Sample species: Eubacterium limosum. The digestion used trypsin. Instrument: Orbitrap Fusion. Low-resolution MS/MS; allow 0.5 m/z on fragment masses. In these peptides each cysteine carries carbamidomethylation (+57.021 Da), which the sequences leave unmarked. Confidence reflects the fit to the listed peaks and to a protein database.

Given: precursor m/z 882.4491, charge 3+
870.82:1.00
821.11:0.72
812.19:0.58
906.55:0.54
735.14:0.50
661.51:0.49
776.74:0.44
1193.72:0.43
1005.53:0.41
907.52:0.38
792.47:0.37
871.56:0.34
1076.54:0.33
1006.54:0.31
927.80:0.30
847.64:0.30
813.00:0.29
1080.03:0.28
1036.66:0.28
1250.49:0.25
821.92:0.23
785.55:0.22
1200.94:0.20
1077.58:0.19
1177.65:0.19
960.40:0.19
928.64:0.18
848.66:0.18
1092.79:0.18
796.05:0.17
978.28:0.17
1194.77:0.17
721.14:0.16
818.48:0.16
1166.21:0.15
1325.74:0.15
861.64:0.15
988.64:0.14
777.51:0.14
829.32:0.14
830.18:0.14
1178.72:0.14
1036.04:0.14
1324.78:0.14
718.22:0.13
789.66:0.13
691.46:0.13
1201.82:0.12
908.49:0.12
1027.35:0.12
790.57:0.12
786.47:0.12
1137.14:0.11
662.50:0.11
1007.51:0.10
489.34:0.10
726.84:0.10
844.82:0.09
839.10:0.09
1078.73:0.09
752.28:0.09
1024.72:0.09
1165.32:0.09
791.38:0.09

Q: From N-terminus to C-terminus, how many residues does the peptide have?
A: Number of residues: 25.

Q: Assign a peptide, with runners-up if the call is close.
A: {"LFNSISSHHGLQFTAVNTSDTAAVK": "confident, 99%"}

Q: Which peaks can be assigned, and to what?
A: 489.34: y5, 661.51: b12 2+, 691.46: y7, 726.84: y14 2+, 735.14: b13 2+, 785.55: b14 2+, 792.47: y8, 796.05: y23 3+, 812.19: y16 2+, 821.11: b15 2+, 861.64: b16-H2O 2+, 870.82: b16 2+, 906.55: y9, 907.52: y9 isotope, 927.80: b17 2+, 978.28: b18 2+, 1005.53: y10, 1006.54: y10 isotope, 1036.04: y20 2+, 1076.54: y11, 1077.58: y11 isotope, 1092.79: y21 2+, 1165.32: b22 2+, 1177.65: y12, 1178.72: y12 isotope, 1200.94: b23 2+, 1250.49: b24 2+, 1324.78: y13

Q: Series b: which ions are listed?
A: b12, b13, b14, b15, b16, b17, b18, b22, b23 and b24.

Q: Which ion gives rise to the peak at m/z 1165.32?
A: The signal at m/z 1165.32 corresponds to b22 2+, namely the first 22 residues (LFNSISSHHGLQFTAVNTSDTA), charge 2+.

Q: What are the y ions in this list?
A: y5, y7, y8, y9, y10, y11, y12, y13, y14, y16, y20, y21 and y23.

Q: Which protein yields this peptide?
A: Cystathionine gamma-synthase (B2M23_08265, A0AAC9QTQ4), residues 104 to 128; the same sequence is also encoded elsewhere (other genes: 1).